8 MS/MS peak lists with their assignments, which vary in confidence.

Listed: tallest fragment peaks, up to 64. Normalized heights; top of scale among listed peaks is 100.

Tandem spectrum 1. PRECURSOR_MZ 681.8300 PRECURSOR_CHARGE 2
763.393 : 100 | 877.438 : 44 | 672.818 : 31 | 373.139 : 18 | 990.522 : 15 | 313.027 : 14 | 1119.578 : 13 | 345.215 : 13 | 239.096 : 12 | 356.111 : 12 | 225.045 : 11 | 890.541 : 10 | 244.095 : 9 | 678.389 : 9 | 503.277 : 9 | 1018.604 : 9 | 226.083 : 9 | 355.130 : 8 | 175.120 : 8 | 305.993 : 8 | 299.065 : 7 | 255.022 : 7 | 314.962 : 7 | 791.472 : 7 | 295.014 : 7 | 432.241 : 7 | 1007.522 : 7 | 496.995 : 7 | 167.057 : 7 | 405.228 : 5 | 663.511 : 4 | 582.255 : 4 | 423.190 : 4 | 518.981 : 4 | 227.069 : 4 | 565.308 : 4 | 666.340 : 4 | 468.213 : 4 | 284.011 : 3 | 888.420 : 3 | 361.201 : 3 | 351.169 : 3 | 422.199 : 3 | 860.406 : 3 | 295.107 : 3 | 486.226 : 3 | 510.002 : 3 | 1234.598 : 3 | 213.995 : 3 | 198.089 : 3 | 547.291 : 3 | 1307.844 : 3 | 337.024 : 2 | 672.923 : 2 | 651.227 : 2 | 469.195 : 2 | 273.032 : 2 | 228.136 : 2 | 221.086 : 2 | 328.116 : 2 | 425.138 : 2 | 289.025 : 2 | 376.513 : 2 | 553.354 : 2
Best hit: QDELNPYAAWR (confidence 99%)
Formula: C61H87N17O19
Theoretical neutral mass: 1361.6364 Da
Protein match: Mitochondrial import inner membrane translocase subunit TIM44 (TIMM44, O43615)
Annotated peaks:
763.393 : 100 y(6) | 877.438 : 44 y(7) | 672.818 : 31 parent-H2O(2+) | 373.139 : 18 b(3) | 990.522 : 15 y(8) | 313.027 : 14 n/a | 1119.578 : 13 y(9) | 345.215 : 13 n/a | 239.096 : 12 n/a | 356.111 : 12 b(3)-NH3 | 225.045 : 11 n/a | 890.541 : 10 n/a | 244.095 : 9 b(2) | 678.389 : 9 n/a | 503.277 : 9 y(4) | 1018.604 : 9 n/a | 226.083 : 9 b(2)-H2O | 355.130 : 8 b(3)-H2O | 175.120 : 8 y(1) | 305.993 : 8 n/a | 299.065 : 7 n/a | 255.022 : 7 n/a | 314.962 : 7 n/a | 791.472 : 7 n/a | 295.014 : 7 n/a | 432.241 : 7 y(3) | 1007.522 : 7 n/a | 496.995 : 7 n/a | 167.057 : 7 n/a | 405.228 : 5 n/a | 663.511 : 4 n/a | 582.255 : 4 b(5)-H2O | 423.190 : 4 n/a | 518.981 : 4 n/a | 227.069 : 4 b(2)-NH3 | 565.308 : 4 n/a | 666.340 : 4 y(5) | 468.213 : 4 b(4)-H2O | 284.011 : 3 n/a | 888.420 : 3 n/a | 361.201 : 3 y(2) | 351.169 : 3 n/a | 422.199 : 3 n/a | 860.406 : 3 y(7)-NH3 | 295.107 : 3 n/a | 486.226 : 3 b(4) | 510.002 : 3 n/a | 1234.598 : 3 y(10) | 213.995 : 3 n/a | 198.089 : 3 n/a | 547.291 : 3 n/a | 1307.844 : 3 n/a | 337.024 : 2 n/a | 672.923 : 2 n/a | 651.227 : 2 n/a | 469.195 : 2 b(4)-NH3 | 273.032 : 2 n/a | 228.136 : 2 int LN | 221.086 : 2 n/a | 328.116 : 2 n/a | 425.138 : 2 n/a | 289.025 : 2 n/a | 376.513 : 2 n/a | 553.354 : 2 n/a

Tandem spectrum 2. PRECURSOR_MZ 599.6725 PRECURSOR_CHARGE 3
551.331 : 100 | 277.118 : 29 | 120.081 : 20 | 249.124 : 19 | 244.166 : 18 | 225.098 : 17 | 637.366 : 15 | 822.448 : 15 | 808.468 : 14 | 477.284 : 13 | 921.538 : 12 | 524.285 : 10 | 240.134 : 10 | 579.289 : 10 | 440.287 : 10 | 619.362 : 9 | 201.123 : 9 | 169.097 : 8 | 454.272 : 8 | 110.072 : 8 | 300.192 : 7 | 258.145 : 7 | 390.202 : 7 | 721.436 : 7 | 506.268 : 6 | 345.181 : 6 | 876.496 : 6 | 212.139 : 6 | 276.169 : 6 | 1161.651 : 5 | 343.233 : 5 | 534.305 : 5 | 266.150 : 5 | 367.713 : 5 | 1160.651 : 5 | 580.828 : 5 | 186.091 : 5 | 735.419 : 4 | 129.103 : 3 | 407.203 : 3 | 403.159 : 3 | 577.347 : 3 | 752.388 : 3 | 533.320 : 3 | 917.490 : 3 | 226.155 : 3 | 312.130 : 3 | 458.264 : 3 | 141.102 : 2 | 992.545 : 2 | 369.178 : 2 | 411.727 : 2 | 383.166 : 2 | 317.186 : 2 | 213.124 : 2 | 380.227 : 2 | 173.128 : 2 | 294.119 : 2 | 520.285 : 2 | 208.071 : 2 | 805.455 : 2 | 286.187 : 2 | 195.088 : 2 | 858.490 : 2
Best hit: SHSIVLPAAVSSAHPVPK (confidence 99%)
Formula: C81H133N23O23
Theoretical neutral mass: 1795.9945 Da
Protein match: Methionine aminopeptidase 1D, mitochondrial (METAP1D, Q6UB28)
Annotated peaks:
551.331 : 100 n/a | 277.118 : 29 n/a | 120.081 : 20 n/a | 249.124 : 19 n/a | 244.166 : 18 y(2) | 225.098 : 17 b(2) | 637.366 : 15 b(6) | 822.448 : 15 y(8) | 808.468 : 14 n/a | 477.284 : 13 n/a | 921.538 : 12 n/a | 524.285 : 10 b(5) | 240.134 : 10 int PAA | 579.289 : 10 n/a | 440.287 : 10 y(4) | 619.362 : 9 b(6)-H2O | 201.123 : 9 n/a | 169.097 : 8 n/a | 454.272 : 8 n/a | 110.072 : 8 immonium H | 300.192 : 7 int SIV | 258.145 : 7 int AVS | 390.202 : 7 n/a | 721.436 : 7 n/a | 506.268 : 6 b(5)-H2O | 345.181 : 6 n/a | 876.496 : 6 b(9) | 212.139 : 6 n/a | 276.169 : 6 n/a | 1161.651 : 5 y(12) M+1 | 343.233 : 5 y(3) | 534.305 : 5 n/a | 266.150 : 5 n/a | 367.713 : 5 b(7)(2+) | 1160.651 : 5 y(12) | 580.828 : 5 y(12)(2+) | 186.091 : 5 n/a | 735.419 : 4 y(7) | 129.103 : 3 y(1)-H2O | 407.203 : 3 b(4)-H2O | 403.159 : 3 n/a | 577.347 : 3 y(5) | 752.388 : 3 n/a | 533.320 : 3 n/a | 917.490 : 3 n/a | 226.155 : 3 y(2)-H2O | 312.130 : 3 b(3) | 458.264 : 3 n/a | 141.102 : 2 n/a | 992.545 : 2 y(10) | 369.178 : 2 n/a | 411.727 : 2 y(8)(2+) | 383.166 : 2 int SSAH | 317.186 : 2 n/a | 213.124 : 2 n/a | 380.227 : 2 n/a | 173.128 : 2 n/a | 294.119 : 2 b(3)-H2O | 520.285 : 2 n/a | 208.071 : 2 n/a | 805.455 : 2 b(8) | 286.187 : 2 n/a | 195.088 : 2 n/a | 858.490 : 2 b(9)-H2O

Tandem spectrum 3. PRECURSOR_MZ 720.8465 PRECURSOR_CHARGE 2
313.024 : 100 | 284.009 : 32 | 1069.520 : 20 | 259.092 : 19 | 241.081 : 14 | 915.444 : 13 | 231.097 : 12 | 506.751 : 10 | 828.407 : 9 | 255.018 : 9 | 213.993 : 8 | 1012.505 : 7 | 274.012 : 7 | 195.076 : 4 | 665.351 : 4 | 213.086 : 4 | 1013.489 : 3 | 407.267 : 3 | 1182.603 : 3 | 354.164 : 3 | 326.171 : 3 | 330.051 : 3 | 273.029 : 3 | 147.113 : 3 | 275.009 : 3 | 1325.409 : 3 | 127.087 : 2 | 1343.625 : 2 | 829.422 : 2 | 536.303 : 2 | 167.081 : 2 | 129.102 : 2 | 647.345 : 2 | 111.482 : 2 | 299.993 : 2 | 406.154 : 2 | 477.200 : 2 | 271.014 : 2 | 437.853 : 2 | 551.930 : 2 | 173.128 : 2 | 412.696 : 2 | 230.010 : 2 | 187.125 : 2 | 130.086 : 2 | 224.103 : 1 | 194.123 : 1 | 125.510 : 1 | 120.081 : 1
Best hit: Q[+0.9840]EIGPSYEEFLK (confidence 99%)
Formula: C66H97N13O23
Theoretical neutral mass: 1439.6820 Da
Protein match: Centrosomal AT-AC splicing factor (CENATAC, Q86UT8)
Annotated peaks:
313.024 : 100 n/a | 284.009 : 32 n/a | 1069.520 : 20 y(9) | 259.092 : 19 b(2) | 241.081 : 14 b(2)-H2O | 915.444 : 13 y(7) | 231.097 : 12 a(2) | 506.751 : 10 y(8)(2+) | 828.407 : 9 y(6) | 255.018 : 9 n/a | 213.993 : 8 n/a | 1012.505 : 7 y(8) | 274.012 : 7 n/a | 195.076 : 4 n/a | 665.351 : 4 y(5) | 213.086 : 4 n/a | 1013.489 : 3 n/a | 407.267 : 3 y(3) | 1182.603 : 3 y(10) | 354.164 : 3 b(3)-H2O | 326.171 : 3 n/a | 330.051 : 3 n/a | 273.029 : 3 n/a | 147.113 : 3 y(1) | 275.009 : 3 n/a | 1325.409 : 3 n/a | 127.087 : 2 n/a | 1343.625 : 2 n/a | 829.422 : 2 n/a | 536.303 : 2 y(4) | 167.081 : 2 n/a | 129.102 : 2 y(1)-H2O | 647.345 : 2 y(5)-H2O | 111.482 : 2 n/a | 299.993 : 2 n/a | 406.154 : 2 n/a | 477.200 : 2 int PSYE | 271.014 : 2 n/a | 437.853 : 2 n/a | 551.930 : 2 n/a | 173.128 : 2 n/a | 412.696 : 2 n/a | 230.010 : 2 n/a | 187.125 : 2 n/a | 130.086 : 2 y(1)-NH3 | 224.103 : 1 n/a | 194.123 : 1 n/a | 125.510 : 1 n/a | 120.081 : 1 immonium F

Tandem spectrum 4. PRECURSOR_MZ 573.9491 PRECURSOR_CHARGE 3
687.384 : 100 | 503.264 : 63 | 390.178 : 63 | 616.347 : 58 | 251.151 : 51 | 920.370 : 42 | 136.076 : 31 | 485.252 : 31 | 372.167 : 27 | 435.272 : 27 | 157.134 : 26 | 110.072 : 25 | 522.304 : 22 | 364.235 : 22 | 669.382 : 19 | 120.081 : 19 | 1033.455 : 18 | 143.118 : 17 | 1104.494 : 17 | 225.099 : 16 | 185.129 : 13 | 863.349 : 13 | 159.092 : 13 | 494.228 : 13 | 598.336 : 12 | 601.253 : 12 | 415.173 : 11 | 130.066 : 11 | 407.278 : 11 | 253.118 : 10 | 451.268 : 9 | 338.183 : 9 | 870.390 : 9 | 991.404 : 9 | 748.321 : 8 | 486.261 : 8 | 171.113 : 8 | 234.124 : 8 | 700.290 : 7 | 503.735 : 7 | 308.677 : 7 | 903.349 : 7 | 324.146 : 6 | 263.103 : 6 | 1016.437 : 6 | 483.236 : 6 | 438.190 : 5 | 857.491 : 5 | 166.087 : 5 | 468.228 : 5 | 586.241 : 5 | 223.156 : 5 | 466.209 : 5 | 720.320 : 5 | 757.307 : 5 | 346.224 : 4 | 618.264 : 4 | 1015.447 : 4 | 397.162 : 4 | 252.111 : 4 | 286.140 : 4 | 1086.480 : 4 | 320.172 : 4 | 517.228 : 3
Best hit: YNHWFDGLALLHSF (confidence 99%)
Formula: C84H110N20O20
Theoretical neutral mass: 1718.8205 Da
Protein match: Beta,beta-carotene 15,15'-dioxygenase (BCO1, Q9HAY6)
Annotated peaks:
687.384 : 100 y(6) | 503.264 : 63 y(4) | 390.178 : 63 y(3) | 616.347 : 58 y(5) | 251.151 : 51 int LH | 920.370 : 42 b(7) | 136.076 : 31 immonium Y | 485.252 : 31 y(4)-H2O | 372.167 : 27 y(3)-H2O | 435.272 : 27 int ALLH | 157.134 : 26 int LA-CO | 110.072 : 25 immonium H | 522.304 : 22 n/a | 364.235 : 22 int LLH | 669.382 : 19 n/a | 120.081 : 19 immonium F | 1033.455 : 18 b(8) | 143.118 : 17 int GL-CO | 1104.494 : 17 b(9) | 225.099 : 16 int HS | 185.129 : 13 int LA | 863.349 : 13 b(6) | 159.092 : 13 immonium W | 494.228 : 13 n/a | 598.336 : 12 y(5)-H2O | 601.253 : 12 b(4) | 415.173 : 11 b(3) | 130.066 : 11 n/a | 407.278 : 11 n/a | 253.118 : 10 y(2) | 451.268 : 9 int LLHS | 338.183 : 9 int LHS | 870.390 : 9 n/a | 991.404 : 9 n/a | 748.321 : 8 b(5) | 486.261 : 8 n/a | 171.113 : 8 int GL | 234.124 : 8 n/a | 700.290 : 7 n/a | 503.735 : 7 n/a | 308.677 : 7 y(5)(2+) | 903.349 : 7 b(7)-NH3 | 324.146 : 6 int HW | 263.103 : 6 int FD | 1016.437 : 6 b(8)-NH3 | 483.236 : 6 n/a | 438.190 : 5 int NHW | 857.491 : 5 y(8) | 166.087 : 5 y(1) | 468.228 : 5 n/a | 586.241 : 5 int HWFD | 223.156 : 5 int LH-CO | 466.209 : 5 n/a | 720.320 : 5 n/a | 757.307 : 5 n/a | 346.224 : 4 n/a | 618.264 : 4 n/a | 1015.447 : 4 b(8)-H2O | 397.162 : 4 b(3)-H2O | 252.111 : 4 int NH | 286.140 : 4 int DGL | 1086.480 : 4 b(9)-H2O | 320.172 : 4 int LHS-H2O | 517.228 : 3 b(8)(2+)

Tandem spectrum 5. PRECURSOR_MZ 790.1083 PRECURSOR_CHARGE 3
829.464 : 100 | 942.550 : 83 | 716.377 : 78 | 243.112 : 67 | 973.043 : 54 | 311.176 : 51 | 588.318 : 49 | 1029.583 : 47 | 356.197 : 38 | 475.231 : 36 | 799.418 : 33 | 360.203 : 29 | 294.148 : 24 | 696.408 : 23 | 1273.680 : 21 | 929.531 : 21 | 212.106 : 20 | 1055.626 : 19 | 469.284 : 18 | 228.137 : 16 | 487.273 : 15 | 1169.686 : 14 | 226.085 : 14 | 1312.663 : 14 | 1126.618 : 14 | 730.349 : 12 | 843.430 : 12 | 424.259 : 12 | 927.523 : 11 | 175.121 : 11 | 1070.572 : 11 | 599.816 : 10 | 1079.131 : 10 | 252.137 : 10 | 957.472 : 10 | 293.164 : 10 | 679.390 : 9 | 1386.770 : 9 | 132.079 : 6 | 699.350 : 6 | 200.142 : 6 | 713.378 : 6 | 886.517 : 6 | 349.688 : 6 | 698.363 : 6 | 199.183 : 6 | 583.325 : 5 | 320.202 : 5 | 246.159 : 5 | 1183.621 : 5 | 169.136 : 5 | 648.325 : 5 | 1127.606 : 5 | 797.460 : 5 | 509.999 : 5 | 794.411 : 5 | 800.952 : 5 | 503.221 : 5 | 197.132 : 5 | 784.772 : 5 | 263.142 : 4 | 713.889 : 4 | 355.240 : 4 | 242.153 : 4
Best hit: NPVISSGLTLLFAQKPQSPGWK (confidence 99%)
Formula: C110H174N28O30
Theoretical neutral mass: 2367.2951 Da
Protein match: Putative uncharacterized protein encoded by LINC02915 (LINC02915, Q8N8G6)
Annotated peaks:
829.464 : 100 n/a | 942.550 : 83 n/a | 716.377 : 78 n/a | 243.112 : 67 n/a | 973.043 : 54 y(18)(2+) | 311.176 : 51 b(3) | 588.318 : 49 n/a | 1029.583 : 47 y(19)(2+) | 356.197 : 38 n/a | 475.231 : 36 n/a | 799.418 : 33 y(7) | 360.203 : 29 n/a | 294.148 : 24 b(3)-NH3 | 696.408 : 23 n/a | 1273.680 : 21 y(11) | 929.531 : 21 y(17)(2+) | 212.106 : 20 b(2) | 1055.626 : 19 n/a | 469.284 : 18 n/a | 228.137 : 16 n/a | 487.273 : 15 y(4) | 1169.686 : 14 n/a | 226.085 : 14 n/a | 1312.663 : 14 n/a | 1126.618 : 14 y(10) | 730.349 : 12 n/a | 843.430 : 12 n/a | 424.259 : 12 b(4) | 927.523 : 11 y(8) | 175.121 : 11 n/a | 1070.572 : 11 n/a | 599.816 : 10 n/a | 1079.131 : 10 y(20)(2+) | 252.137 : 10 n/a | 957.472 : 10 n/a | 293.164 : 10 b(3)-H2O | 679.390 : 9 n/a | 1386.770 : 9 y(12) | 132.079 : 6 n/a | 699.350 : 6 n/a | 200.142 : 6 n/a | 713.378 : 6 n/a | 886.517 : 6 n/a | 349.688 : 6 n/a | 698.363 : 6 n/a | 199.183 : 6 n/a | 583.325 : 5 n/a | 320.202 : 5 n/a | 246.159 : 5 n/a | 1183.621 : 5 n/a | 169.136 : 5 n/a | 648.325 : 5 n/a | 1127.606 : 5 n/a | 797.460 : 5 n/a | 509.999 : 5 n/a | 794.411 : 5 n/a | 800.952 : 5 y(14)(2+) | 503.221 : 5 n/a | 197.132 : 5 n/a | 784.772 : 5 n/a | 263.142 : 4 n/a | 713.889 : 4 n/a | 355.240 : 4 n/a | 242.153 : 4 n/a

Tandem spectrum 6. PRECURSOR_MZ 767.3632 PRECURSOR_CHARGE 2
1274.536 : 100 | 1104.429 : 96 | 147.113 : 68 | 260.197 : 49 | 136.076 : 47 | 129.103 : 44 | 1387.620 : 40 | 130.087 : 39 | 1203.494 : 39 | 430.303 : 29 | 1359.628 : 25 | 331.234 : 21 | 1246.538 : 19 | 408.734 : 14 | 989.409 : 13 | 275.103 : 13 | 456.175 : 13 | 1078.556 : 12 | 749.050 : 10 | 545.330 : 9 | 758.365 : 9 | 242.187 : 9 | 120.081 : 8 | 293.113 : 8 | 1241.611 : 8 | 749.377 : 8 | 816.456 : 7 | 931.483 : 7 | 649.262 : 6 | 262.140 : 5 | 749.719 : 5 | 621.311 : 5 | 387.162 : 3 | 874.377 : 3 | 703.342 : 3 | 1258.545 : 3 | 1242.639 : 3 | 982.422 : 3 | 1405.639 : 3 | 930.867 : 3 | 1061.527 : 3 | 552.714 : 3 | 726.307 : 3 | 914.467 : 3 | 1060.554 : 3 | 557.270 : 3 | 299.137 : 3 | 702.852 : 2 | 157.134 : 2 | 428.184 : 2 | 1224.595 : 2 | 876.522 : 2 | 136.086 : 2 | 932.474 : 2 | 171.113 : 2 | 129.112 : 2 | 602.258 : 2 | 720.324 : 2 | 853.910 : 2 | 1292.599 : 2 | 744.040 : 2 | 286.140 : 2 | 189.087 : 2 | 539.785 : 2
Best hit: [+42.0106]-SYYFDRDDVALK (confidence 99%)
Formula: C70H100N16O23
Theoretical neutral mass: 1532.7147 Da
Protein match: Ferritin heavy chain (FTH1, P02794)
Annotated peaks:
1274.536 : 100 b(10) | 1104.429 : 96 b(8) | 147.113 : 68 y(1) | 260.197 : 49 y(2) | 136.076 : 47 immonium Y | 129.103 : 44 y(1)-H2O | 1387.620 : 40 b(11) | 130.087 : 39 y(1)-NH3 | 1203.494 : 39 b(9) | 430.303 : 29 y(4) | 1359.628 : 25 a(11) | 331.234 : 21 y(3) | 1246.538 : 19 a(10) | 408.734 : 14 y(7)(2+) | 989.409 : 13 b(7) | 275.103 : 13 b(2)-H2O | 456.175 : 13 b(3) | 1078.556 : 12 y(9) | 749.050 : 10 n/a | 545.330 : 9 y(5) | 758.365 : 9 parent-H2O(2+) | 242.187 : 9 y(2)-H2O | 120.081 : 8 immonium F | 293.113 : 8 b(2) | 1241.611 : 8 y(10) | 749.377 : 8 n/a | 816.456 : 7 y(7) | 931.483 : 7 y(8) | 649.262 : 6 n/a | 262.140 : 5 n/a | 749.719 : 5 n/a | 621.311 : 5 y(10)(2+) | 387.162 : 3 int DRD | 874.377 : 3 b(6) | 703.342 : 3 n/a | 1258.545 : 3 n/a | 1242.639 : 3 n/a | 982.422 : 3 n/a | 1405.639 : 3 n/a | 930.867 : 3 n/a | 1061.527 : 3 y(9)-NH3 | 552.714 : 3 b(8)(2+) | 726.307 : 3 n/a | 914.467 : 3 y(8)-NH3 | 1060.554 : 3 y(9)-H2O | 557.270 : 3 n/a | 299.137 : 3 n/a | 702.852 : 2 y(11)(2+) | 157.134 : 2 n/a | 428.184 : 2 a(3) | 1224.595 : 2 y(10)-NH3 | 876.522 : 2 n/a | 136.086 : 2 n/a | 932.474 : 2 n/a | 171.113 : 2 int VA | 129.112 : 2 immonium R | 602.258 : 2 b(9)(2+) | 720.324 : 2 n/a | 853.910 : 2 n/a | 1292.599 : 2 n/a | 744.040 : 2 n/a | 286.140 : 2 int DVA | 189.087 : 2 n/a | 539.785 : 2 y(9)(2+)

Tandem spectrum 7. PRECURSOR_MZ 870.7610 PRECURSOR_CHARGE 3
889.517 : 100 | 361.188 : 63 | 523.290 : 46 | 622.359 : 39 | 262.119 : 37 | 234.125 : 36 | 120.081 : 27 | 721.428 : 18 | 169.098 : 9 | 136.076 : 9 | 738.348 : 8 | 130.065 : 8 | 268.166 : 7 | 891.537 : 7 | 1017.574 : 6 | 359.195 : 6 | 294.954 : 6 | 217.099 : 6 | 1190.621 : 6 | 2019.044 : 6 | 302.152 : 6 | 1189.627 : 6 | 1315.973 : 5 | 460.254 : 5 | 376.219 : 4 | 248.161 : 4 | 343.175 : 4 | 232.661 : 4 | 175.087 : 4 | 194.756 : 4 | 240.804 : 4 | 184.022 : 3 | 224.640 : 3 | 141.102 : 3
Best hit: [+42.0106]-FVVDYYETSSLC[+57.0215]SQPAVVFQTK (confidence 90%)
Formula: C119H176N26O38S
Theoretical neutral mass: 2609.2360 Da
Annotated peaks:
889.517 : 100 y(8) | 361.188 : 63 n/a | 523.290 : 46 y(4) | 622.359 : 39 y(5) | 262.119 : 37 n/a | 234.125 : 36 n/a | 120.081 : 27 immonium F | 721.428 : 18 y(6) | 169.098 : 9 int PA | 136.076 : 9 immonium Y | 738.348 : 8 n/a | 130.065 : 8 n/a | 268.166 : 7 int PAV | 891.537 : 7 n/a | 1017.574 : 6 y(9) | 359.195 : 6 y(3)-NH3 | 294.954 : 6 n/a | 217.099 : 6 n/a | 1190.621 : 6 n/a | 2019.044 : 6 n/a | 302.152 : 6 n/a | 1189.627 : 6 n/a | 1315.973 : 5 n/a | 460.254 : 5 n/a | 376.219 : 4 y(3) | 248.161 : 4 y(2) | 343.175 : 4 n/a | 232.661 : 4 n/a | 175.087 : 4 n/a | 194.756 : 4 n/a | 240.804 : 4 n/a | 184.022 : 3 n/a | 224.640 : 3 n/a | 141.102 : 3 int PA-CO

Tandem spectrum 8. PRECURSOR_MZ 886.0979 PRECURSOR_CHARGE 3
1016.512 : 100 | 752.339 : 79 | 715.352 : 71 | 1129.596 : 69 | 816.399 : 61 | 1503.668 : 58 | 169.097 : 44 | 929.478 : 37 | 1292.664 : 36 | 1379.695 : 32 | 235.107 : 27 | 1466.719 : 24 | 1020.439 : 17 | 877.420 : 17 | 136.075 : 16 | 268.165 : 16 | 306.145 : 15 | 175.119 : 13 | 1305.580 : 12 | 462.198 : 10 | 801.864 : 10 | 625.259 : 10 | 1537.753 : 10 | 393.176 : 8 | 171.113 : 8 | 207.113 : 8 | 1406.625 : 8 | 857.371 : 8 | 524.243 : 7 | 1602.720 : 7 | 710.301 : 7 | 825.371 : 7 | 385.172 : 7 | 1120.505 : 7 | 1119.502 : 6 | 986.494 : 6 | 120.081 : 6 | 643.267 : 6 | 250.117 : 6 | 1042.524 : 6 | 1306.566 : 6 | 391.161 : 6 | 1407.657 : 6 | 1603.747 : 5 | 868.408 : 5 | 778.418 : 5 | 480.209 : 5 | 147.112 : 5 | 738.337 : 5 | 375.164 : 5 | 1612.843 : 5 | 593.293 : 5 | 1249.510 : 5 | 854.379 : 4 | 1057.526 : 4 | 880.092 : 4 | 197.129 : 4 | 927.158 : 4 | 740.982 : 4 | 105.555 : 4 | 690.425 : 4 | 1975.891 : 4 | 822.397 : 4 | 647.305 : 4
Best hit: PSKQSN[+0.9840]NKYAASSYLSLTPEQWR (confidence 30%); or PSKQSNN[+0.9840]KYAASSYLSLTPEQWR (confidence 30%); or PSKQ[+0.9840]SNNKYAASSYLSLTPEQWR (confidence 25%); or PSKQSNNKYAASSYLSLTPEQWR with an M+1 precursor (confidence 5%)
Protein match: Immunoglobulin lambda-like polypeptide 1 (IGLL1, P15814)
Annotated peaks (first sequence):
1016.512 : 100 y(8) | 752.339 : 79 n/a | 715.352 : 71 y(5) | 1129.596 : 69 y(9) | 816.399 : 61 y(6) | 1503.668 : 58 n/a | 169.097 : 44 n/a | 929.478 : 37 y(7) | 1292.664 : 36 y(10) | 1379.695 : 32 y(11) | 235.107 : 27 int YA | 1466.719 : 24 y(12) | 1020.439 : 17 n/a | 877.420 : 17 y(15)-H2O(2+) | 136.075 : 16 immonium Y | 268.165 : 16 n/a | 306.145 : 15 int YAA | 175.119 : 13 y(1) | 1305.580 : 12 n/a | 462.198 : 10 n/a | 801.864 : 10 n/a | 625.259 : 10 n/a | 1537.753 : 10 y(13) | 393.176 : 8 int YAAS | 171.113 : 8 n/a | 207.113 : 8 int YA-CO | 1406.625 : 8 n/a | 857.371 : 8 n/a | 524.243 : 7 n/a | 1602.720 : 7 n/a | 710.301 : 7 n/a | 825.371 : 7 n/a | 385.172 : 7 n/a | 1120.505 : 7 n/a | 1119.502 : 6 n/a | 986.494 : 6 n/a | 120.081 : 6 n/a | 643.267 : 6 n/a | 250.117 : 6 n/a | 1042.524 : 6 n/a | 1306.566 : 6 n/a | 391.161 : 6 n/a | 1407.657 : 6 n/a | 1603.747 : 5 n/a | 868.408 : 5 b(8)-NH3 | 778.418 : 5 n/a | 480.209 : 5 n/a | 147.112 : 5 n/a | 738.337 : 5 n/a | 375.164 : 5 n/a | 1612.843 : 5 n/a | 593.293 : 5 n/a | 1249.510 : 5 n/a | 854.379 : 4 n/a | 1057.526 : 4 n/a | 880.092 : 4 parent-H2O(3+) | 197.129 : 4 n/a | 927.158 : 4 n/a | 740.982 : 4 n/a | 105.555 : 4 n/a | 690.425 : 4 n/a | 1975.891 : 4 n/a | 822.397 : 4 n/a | 647.305 : 4 n/a

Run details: Organism(s): Homo sapiens. The spectra were recorded with HCD fragmentation.